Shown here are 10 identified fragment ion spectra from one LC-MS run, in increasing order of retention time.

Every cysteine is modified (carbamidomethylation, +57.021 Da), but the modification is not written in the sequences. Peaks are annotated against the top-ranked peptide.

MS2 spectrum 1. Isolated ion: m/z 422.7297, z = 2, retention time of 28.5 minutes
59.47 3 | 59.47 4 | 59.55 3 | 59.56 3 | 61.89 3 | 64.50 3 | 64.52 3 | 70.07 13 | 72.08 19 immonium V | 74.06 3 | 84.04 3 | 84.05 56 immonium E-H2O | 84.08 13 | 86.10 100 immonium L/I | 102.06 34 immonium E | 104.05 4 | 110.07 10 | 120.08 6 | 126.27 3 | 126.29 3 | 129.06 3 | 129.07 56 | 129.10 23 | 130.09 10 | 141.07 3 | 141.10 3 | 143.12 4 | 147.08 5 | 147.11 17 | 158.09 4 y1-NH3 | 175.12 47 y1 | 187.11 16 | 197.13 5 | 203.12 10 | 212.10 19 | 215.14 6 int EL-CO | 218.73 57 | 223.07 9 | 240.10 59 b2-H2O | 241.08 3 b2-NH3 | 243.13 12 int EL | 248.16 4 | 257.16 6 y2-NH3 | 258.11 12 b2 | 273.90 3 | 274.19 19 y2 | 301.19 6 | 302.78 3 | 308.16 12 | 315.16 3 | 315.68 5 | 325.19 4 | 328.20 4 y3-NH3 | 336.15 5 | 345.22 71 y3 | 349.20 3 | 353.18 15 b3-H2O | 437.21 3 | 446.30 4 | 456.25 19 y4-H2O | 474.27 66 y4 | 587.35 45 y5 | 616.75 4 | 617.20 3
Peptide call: QELEAVR
Estimated confidence: 0.99
Alternatives: none in contention

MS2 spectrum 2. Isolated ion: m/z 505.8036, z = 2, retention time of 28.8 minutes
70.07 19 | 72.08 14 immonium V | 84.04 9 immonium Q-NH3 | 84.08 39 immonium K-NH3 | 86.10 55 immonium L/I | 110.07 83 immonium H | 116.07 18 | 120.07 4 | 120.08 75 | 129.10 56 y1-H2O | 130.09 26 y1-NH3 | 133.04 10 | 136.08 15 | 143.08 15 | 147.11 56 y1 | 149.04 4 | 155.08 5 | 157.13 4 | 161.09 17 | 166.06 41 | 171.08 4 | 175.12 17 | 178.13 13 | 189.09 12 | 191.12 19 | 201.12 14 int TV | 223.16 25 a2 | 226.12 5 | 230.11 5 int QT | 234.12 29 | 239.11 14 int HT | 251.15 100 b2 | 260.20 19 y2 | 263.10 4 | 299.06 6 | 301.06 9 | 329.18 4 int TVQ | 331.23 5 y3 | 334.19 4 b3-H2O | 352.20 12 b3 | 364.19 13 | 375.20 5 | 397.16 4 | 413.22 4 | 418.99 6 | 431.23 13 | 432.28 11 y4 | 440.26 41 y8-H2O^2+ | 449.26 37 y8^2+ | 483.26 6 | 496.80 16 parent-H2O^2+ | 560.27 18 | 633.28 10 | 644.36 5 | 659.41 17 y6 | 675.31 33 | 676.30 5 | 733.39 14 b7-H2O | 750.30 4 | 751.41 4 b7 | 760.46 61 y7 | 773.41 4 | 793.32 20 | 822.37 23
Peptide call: LHTVQTALK
Estimated confidence: 0.99
Alternatives: none in contention

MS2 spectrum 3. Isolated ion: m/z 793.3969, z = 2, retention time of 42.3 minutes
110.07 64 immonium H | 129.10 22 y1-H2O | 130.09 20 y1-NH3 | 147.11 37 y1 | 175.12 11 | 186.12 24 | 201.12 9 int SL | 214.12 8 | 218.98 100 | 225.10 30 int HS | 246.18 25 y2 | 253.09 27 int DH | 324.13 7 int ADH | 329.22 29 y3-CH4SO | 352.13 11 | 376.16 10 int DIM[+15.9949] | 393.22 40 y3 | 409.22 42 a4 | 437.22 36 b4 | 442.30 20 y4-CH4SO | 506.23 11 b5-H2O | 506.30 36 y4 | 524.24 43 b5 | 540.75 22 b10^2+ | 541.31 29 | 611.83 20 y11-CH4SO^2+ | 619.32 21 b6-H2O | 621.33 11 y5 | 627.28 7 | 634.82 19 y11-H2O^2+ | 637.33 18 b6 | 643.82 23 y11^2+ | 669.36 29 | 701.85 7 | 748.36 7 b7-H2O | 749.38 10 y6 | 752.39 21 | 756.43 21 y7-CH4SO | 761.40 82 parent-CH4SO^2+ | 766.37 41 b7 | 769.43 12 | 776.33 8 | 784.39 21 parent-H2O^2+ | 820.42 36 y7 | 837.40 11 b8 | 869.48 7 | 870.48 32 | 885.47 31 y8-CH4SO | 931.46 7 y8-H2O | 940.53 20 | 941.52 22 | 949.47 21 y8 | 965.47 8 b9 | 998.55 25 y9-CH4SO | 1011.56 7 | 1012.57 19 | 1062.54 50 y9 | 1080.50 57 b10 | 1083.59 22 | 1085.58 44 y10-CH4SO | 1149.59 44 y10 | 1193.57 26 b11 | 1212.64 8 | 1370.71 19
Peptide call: IADHSLEAQDIM[+15.9949]VK
Estimated confidence: 0.99
Alternatives: none in contention

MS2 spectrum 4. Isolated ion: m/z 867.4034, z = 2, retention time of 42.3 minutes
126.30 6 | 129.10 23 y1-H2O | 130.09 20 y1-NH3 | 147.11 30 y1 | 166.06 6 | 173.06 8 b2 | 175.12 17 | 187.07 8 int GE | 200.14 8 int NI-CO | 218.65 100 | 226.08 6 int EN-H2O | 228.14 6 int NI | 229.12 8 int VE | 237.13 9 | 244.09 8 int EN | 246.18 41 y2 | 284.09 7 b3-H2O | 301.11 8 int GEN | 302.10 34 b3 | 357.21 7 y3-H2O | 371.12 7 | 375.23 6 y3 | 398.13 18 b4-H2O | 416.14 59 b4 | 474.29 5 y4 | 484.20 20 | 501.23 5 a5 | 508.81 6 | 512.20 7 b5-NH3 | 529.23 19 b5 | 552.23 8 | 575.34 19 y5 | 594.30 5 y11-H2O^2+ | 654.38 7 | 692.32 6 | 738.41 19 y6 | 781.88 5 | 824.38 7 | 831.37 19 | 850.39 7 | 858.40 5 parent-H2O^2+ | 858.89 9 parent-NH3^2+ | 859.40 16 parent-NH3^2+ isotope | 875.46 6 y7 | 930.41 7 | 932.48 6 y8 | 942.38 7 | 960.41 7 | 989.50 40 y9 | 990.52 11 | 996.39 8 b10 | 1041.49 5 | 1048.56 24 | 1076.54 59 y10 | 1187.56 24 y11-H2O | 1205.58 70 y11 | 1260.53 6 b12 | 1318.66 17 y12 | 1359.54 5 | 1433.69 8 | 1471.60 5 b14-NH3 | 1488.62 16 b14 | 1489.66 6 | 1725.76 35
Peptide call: DGENIESGGHYTVEVK
Estimated confidence: 0.99
Alternatives: none in contention

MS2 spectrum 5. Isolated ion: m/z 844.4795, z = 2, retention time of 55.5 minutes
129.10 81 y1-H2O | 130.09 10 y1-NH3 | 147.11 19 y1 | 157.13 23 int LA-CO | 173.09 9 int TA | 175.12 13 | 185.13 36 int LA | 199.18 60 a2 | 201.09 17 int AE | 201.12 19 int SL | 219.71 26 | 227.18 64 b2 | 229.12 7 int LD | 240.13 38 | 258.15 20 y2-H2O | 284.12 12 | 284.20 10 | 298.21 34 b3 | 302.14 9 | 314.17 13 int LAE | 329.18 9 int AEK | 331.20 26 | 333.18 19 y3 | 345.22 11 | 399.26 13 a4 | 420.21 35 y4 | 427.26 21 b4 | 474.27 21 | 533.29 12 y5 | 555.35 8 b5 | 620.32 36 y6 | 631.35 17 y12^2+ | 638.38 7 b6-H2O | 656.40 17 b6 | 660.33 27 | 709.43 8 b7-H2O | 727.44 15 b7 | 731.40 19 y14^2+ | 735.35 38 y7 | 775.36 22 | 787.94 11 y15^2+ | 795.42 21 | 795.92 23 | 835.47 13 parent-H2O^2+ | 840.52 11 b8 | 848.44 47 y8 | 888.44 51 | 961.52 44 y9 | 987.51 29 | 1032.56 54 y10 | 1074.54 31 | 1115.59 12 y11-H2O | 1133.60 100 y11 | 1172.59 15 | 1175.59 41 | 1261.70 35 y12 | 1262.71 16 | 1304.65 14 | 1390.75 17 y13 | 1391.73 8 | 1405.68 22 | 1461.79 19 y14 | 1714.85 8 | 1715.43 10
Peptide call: LLAEKTALLDSLSGEK
Estimated confidence: 0.99
Alternatives: none in contention

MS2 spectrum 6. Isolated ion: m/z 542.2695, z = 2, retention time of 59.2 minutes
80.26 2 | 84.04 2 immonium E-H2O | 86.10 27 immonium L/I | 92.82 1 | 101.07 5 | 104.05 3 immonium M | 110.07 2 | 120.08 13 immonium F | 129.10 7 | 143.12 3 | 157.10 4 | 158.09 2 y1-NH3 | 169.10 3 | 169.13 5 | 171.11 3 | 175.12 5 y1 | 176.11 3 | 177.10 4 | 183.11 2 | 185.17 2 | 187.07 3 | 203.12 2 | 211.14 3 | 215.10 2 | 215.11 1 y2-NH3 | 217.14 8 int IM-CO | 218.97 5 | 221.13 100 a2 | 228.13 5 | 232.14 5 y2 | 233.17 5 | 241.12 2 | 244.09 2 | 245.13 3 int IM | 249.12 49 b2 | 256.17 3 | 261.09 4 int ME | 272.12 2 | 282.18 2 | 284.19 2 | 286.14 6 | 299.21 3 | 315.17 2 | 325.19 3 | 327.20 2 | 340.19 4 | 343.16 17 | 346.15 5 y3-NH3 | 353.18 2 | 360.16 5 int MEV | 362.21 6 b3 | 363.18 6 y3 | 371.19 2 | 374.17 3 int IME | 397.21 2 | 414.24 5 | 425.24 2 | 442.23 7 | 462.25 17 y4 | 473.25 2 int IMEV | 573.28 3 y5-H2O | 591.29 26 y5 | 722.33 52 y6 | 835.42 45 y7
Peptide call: TFIMEVMGR
Estimated confidence: 0.99
Alternatives: none in contention

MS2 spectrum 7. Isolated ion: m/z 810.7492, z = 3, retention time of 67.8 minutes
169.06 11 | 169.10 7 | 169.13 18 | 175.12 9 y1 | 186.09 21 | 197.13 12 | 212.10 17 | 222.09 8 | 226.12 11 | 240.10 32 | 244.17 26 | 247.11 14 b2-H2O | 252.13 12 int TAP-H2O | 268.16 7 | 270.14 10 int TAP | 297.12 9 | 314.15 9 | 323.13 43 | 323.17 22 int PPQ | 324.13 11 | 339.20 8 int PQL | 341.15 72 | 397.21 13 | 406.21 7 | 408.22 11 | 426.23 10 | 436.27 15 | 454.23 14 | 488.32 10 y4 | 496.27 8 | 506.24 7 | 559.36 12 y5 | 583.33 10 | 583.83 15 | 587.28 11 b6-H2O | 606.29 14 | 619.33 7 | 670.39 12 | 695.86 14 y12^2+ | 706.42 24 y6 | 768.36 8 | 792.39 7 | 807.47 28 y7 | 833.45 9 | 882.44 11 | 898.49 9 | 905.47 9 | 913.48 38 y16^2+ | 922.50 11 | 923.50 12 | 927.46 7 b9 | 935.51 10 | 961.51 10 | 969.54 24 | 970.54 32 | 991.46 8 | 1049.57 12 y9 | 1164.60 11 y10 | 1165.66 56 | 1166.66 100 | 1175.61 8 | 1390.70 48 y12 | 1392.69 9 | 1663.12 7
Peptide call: YTAPATPPQLPEDNQTFASLLR
Estimated confidence: 0.90
Alternatives: none in contention

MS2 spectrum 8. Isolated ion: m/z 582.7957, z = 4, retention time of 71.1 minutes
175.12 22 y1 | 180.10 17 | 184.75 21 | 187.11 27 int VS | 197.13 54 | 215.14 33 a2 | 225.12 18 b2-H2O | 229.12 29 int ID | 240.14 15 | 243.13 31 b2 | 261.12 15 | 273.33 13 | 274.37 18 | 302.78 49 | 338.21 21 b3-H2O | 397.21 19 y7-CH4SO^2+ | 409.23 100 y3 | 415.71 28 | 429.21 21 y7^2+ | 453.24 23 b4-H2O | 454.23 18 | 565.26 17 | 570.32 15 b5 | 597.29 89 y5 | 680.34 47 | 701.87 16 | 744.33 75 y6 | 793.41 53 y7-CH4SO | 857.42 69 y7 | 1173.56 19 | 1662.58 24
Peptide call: EIIDVSTELGVESVIM[+15.9949]GMPHR
Estimated confidence: 0.85
Alternatives: something else [0.15]

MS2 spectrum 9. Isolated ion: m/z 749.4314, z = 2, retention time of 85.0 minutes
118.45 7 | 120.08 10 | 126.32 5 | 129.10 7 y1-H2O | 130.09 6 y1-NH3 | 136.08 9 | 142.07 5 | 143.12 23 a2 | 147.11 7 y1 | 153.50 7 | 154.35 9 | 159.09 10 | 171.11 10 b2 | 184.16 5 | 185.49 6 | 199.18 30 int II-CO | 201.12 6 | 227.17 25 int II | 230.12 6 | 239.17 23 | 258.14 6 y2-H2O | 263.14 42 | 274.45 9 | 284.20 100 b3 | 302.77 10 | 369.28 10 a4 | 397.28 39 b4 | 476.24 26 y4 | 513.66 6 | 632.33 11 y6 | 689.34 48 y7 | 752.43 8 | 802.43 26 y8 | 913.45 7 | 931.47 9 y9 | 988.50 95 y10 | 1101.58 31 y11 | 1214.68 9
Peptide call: GIILIGEIGGVAEEK
Estimated confidence: 0.99
Alternatives: none in contention

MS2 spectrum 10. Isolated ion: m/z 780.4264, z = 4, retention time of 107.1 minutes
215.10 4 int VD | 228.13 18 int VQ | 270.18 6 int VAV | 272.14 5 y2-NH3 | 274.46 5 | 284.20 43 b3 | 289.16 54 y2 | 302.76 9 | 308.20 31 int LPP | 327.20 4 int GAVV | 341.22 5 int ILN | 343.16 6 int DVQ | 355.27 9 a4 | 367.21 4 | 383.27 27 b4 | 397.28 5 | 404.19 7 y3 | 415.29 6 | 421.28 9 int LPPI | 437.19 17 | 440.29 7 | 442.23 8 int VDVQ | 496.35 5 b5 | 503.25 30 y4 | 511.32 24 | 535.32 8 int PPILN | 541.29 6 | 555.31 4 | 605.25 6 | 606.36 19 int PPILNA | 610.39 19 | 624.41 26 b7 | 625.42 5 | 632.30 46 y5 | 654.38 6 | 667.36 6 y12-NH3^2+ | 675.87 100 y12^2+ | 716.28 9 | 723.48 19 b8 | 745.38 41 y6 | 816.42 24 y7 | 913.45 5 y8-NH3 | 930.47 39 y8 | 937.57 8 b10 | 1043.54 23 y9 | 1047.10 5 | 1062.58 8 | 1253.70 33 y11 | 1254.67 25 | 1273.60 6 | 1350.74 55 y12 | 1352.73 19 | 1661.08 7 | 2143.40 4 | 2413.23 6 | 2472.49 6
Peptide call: IVAVIGAVVDVQFDDNLPPILNALEVDNR
Estimated confidence: 0.99
Alternatives: none in contention

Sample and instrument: The sample originates from Drosophila melanogaster. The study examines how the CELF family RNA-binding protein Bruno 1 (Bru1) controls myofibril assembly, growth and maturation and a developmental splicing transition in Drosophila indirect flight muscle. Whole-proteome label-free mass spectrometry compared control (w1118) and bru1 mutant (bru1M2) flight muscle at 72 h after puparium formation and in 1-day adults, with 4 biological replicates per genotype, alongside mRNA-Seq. Sample conditions: material: flight muscle. Protease used: trypsin. The spectra come from Q Exactive HF, and fragmentation was by HCD.